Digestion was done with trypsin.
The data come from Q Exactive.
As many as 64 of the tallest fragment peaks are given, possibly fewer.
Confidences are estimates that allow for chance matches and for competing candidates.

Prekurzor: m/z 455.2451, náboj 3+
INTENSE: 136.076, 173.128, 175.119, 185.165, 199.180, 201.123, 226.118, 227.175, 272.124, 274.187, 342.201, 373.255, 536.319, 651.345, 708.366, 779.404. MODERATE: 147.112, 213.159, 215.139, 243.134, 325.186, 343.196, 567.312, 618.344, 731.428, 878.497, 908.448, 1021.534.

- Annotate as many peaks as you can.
  136.076 Imm-Y, 173.128 int. TV-CO, 175.119 y1, 185.165 int. VL-CO, 201.123 int. TV, 213.159 int. VL, 215.139 int. LE-CO, 226.118 b3-H2O, 243.134 int. LE, 274.187 y2, 325.186 b4-H2O, 342.201 int. VLE, 343.196 b4, 373.255 y3, 536.319 y4, 567.312 b6-H2O, 651.345 y5, 708.366 y6, 779.404 y7, 908.448 y8, 1021.534 y9

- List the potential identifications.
  1) AATVLEAGDYVVR - 99%